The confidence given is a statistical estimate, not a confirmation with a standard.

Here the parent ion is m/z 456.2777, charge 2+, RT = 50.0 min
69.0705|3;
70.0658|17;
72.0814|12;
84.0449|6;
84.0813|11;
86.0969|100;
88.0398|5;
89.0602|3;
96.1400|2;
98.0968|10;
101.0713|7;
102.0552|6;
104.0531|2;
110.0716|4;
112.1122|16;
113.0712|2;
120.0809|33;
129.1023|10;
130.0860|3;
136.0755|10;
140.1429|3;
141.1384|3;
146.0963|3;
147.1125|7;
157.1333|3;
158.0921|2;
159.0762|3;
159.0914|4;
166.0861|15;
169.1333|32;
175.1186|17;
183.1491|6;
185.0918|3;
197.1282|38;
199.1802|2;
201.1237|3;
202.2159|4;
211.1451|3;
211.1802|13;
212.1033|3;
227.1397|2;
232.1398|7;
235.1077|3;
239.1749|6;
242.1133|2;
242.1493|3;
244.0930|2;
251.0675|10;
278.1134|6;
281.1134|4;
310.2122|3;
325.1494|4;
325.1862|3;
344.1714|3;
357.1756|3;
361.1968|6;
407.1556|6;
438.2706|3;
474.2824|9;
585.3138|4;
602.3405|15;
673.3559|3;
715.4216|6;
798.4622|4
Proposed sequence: (+26)-LGLQIWR (0.50)
Measured neutral mass: 910.541 Da
Ion assignments:
69.0705|3 = unknown;
70.0658|17 = unknown;
72.0814|12 = unknown;
84.0449|6 = imm(Q-NH3);
84.0813|11 = unknown;
86.0969|100 = imm(L/I);
88.0398|5 = unknown;
89.0602|3 = unknown;
96.1400|2 = unknown;
98.0968|10 = unknown;
101.0713|7 = imm(Q);
102.0552|6 = unknown;
104.0531|2 = unknown;
110.0716|4 = unknown;
112.1122|16 = a1;
113.0712|2 = unknown;
120.0809|33 = unknown;
129.1023|10 = unknown;
130.0860|3 = unknown;
136.0755|10 = unknown;
140.1429|3 = unknown;
141.1384|3 = unknown;
146.0963|3 = unknown;
147.1125|7 = unknown;
157.1333|3 = unknown;
158.0921|2 = y1-NH3;
159.0762|3 = unknown;
159.0914|4 = imm(W);
166.0861|15 = unknown;
169.1333|32 = a2;
175.1186|17 = y1;
183.1491|6 = unknown;
185.0918|3 = unknown;
197.1282|38 = b2;
199.1802|2 = unknown;
201.1237|3 = unknown;
202.2159|4 = unknown;
211.1451|3 = unknown;
211.1802|13 = unknown;
212.1033|3 = unknown;
227.1397|2 = unknown;
232.1398|7 = unknown;
235.1077|3 = unknown;
239.1749|6 = unknown;
242.1133|2 = unknown;
242.1493|3 = int LQ;
244.0930|2 = unknown;
251.0675|10 = unknown;
278.1134|6 = unknown;
281.1134|4 = unknown;
310.2122|3 = b3;
325.1494|4 = unknown;
325.1862|3 = unknown;
344.1714|3 = y2-NH3;
357.1756|3 = unknown;
361.1968|6 = y2;
407.1556|6 = unknown;
438.2706|3 = b4;
474.2824|9 = y3;
585.3138|4 = y4-NH3;
602.3405|15 = y4;
673.3559|3 = unknown;
715.4216|6 = y5;
798.4622|4 = unknown

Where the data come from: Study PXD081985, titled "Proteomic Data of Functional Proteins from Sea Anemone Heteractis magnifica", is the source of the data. Sample details: organism: Heteractis magnifica; material: tentacle tissue. Digestion protease: trypsin. Fragmentation was carried out by HCD, with Q Exactive as the instrument.